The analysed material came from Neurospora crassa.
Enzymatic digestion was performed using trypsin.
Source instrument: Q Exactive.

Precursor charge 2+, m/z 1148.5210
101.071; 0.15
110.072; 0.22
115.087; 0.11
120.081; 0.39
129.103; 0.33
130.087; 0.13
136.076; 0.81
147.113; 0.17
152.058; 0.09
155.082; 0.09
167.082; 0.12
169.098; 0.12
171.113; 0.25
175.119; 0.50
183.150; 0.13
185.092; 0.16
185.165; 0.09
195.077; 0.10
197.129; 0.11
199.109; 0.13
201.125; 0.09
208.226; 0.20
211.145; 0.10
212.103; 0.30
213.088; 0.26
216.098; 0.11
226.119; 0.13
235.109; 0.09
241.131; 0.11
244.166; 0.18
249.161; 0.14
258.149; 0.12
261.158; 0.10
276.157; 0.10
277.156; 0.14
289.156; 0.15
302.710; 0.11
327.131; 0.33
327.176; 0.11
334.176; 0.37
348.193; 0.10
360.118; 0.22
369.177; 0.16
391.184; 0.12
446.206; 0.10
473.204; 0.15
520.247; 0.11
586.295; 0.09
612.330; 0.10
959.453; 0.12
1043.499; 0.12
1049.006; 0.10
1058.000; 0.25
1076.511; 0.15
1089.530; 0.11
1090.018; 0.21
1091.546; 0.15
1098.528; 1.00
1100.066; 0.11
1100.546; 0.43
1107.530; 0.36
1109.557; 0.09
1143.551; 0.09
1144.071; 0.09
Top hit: VAYLYDMLDYQDTTNVDEK - good, 90%
Modifications: none
Chemical formula: C101H150N22O37S
Theoretical neutral mass: 2295.0253 Da
Cleavages seen: 5 of 18
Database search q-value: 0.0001
Protein: Mitochondrial peroxiredoxin PRX1 (rhd, Q7S4F4)
Residues: 111-129
Order taken from the database: V1-A2, L4-V16
Fragment assignments:
y1 +K: 147.11
y2 +E: 276.16
y3 +D: 391.18
b2 +VA: 171.11
b3 +Y: 334.18
y1-H2O: 129.10
y1-NH3: 130.09
y2-H2O: 258.15
Imm-Q: 101.07
Imm-Y: 136.08